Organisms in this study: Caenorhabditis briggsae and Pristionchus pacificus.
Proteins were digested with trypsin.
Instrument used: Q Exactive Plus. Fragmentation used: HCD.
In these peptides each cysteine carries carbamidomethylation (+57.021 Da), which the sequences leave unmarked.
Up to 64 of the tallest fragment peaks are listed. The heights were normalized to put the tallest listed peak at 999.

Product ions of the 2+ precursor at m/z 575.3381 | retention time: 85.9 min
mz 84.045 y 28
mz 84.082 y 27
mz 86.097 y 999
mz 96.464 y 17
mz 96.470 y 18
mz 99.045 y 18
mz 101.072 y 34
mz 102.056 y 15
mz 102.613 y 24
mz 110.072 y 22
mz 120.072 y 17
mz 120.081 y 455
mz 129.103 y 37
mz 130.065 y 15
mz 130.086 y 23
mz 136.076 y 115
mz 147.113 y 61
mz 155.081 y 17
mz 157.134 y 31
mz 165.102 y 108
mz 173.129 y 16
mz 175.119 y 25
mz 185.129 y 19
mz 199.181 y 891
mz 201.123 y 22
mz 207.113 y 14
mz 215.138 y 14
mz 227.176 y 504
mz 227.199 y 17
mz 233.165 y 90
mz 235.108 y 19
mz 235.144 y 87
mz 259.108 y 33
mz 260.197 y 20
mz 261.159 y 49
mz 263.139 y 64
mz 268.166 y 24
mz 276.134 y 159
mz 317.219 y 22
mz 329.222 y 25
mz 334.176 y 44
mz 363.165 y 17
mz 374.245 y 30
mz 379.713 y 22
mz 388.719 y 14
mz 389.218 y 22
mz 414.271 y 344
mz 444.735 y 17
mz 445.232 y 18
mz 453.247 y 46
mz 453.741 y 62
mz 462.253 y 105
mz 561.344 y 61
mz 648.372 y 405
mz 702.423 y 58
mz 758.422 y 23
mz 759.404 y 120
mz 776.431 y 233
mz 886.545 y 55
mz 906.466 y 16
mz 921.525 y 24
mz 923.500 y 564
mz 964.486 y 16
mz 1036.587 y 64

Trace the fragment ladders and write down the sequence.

The precursor, m/z 575.3381 with charge state 2+, has neutral mass 1148.662 Da.

With water plus a proton (19.018) as the starting point, the y ladder from the C-terminus reads:
y1 147.113: +128.095 = K
y2 260.197: +113.084 = L/I
y3 317.219: +57.022 = G
y4 414.271: +97.052 = P
y5 561.344: +147.073 = F
y6 648.372: +87.028 = S
y7 776.431: +128.059 = Q
y8 923.500: +147.069 = F
y9 1036.587: +113.087 = L/I
From the final y ion to the full peptide (MH+): 113.08 = L/I

From a start of one proton (1.007), the b ions read from the N-terminal end:
b2 227.176: +226.169 = possibly L/I + L/I
b3 374.245: +147.069 = F

Calculated mass 1148.659 Da; matched peptide LLFQSFPGLK. Caveat: nothing in these steps tells L from I.

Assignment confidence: 99%
Assignments:
imm. Q-NH3 84.045
imm. K-NH3 84.082
imm. L/I 86.097
imm. Q 101.072
imm. F 120.081
y1-H2O+ 129.103
y1-NH3+ 130.086
y1+ 147.113
internal-PG 155.081
a2+ 199.181
internal-SF-CO 207.113
b2+ 227.176
internal-LF-CO 233.165
internal-SF 235.108
y2+ 260.197
internal-LF 261.159
internal-PGL 268.166
internal-FQ 276.134
y3+ 317.219
internal-FQS 363.165
b3+ 374.245
y7-H2O++ 379.713
y7++ 388.719
internal-LFQ 389.218
y4+ 414.271
y8-H2O++ 453.247
y8-NH3++ 453.741
y8++ 462.253
y5+ 561.344
y6+ 648.372
y7-H2O+ 758.422
y7-NH3+ 759.404
y7+ 776.431
y8-NH3+ 906.466
y8+ 923.500
y9+ 1036.587